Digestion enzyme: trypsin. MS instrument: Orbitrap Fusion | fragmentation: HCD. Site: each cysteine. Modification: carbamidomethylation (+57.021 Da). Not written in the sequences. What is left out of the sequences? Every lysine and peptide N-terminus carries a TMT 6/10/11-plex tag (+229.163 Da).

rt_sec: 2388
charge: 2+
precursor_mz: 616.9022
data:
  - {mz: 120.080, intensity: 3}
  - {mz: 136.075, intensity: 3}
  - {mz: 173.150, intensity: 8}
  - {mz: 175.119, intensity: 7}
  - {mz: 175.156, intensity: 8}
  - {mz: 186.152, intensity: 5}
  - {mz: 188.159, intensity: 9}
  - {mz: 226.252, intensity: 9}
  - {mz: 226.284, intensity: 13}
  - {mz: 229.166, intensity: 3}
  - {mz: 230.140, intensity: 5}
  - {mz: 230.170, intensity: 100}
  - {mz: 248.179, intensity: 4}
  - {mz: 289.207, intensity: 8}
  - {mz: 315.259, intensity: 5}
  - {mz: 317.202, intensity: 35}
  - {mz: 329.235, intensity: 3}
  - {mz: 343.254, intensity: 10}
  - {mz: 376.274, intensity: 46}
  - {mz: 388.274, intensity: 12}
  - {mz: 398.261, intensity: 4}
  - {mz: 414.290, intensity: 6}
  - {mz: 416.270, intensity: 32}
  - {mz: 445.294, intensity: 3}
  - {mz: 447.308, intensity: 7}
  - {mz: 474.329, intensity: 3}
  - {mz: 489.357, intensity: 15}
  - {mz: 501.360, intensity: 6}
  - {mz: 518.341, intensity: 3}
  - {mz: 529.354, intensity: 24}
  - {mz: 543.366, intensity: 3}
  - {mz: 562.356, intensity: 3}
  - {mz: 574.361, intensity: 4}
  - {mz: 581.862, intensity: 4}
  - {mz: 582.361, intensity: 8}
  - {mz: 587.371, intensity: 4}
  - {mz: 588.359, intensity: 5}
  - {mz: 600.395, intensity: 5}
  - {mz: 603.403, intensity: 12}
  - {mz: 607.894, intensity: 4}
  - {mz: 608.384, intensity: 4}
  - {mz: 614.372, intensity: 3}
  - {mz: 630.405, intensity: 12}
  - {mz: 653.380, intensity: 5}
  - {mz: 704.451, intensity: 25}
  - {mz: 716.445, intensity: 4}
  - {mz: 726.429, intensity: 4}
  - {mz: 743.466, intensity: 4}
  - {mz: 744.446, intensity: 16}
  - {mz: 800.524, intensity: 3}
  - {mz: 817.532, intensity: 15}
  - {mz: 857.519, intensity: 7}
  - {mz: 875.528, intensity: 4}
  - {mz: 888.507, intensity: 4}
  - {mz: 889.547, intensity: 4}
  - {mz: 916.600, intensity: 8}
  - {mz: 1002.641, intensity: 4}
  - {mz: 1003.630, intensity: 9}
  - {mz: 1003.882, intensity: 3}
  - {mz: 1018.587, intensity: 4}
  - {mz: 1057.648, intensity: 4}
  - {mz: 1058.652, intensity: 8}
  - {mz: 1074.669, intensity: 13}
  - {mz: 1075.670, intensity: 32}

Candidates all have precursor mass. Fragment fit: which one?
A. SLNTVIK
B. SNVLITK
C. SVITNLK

C

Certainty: secure
Ions assigned: 376.274 [y1 +K], 489.357 [y2 +L], 603.403 [y3 +N], 704.451 [y4 +T], 817.532 [y5 +I], 916.600 [y6 +V], 317.202 [b1 +S], 416.270 [b2 +V], 529.354 [b3 +I], 630.405 [b4 +T], 744.446 [b5 +N], 857.519 [b6 +L], 398.261 [b2-H2O], 726.429 [b5-H2O], 289.207 [a1], 388.274 [a2], 501.360 [a3], 716.445 [a5], 607.894 [p-H2O²⁺], 608.384 [p-NH3²⁺], 230.170 [cleaved tag]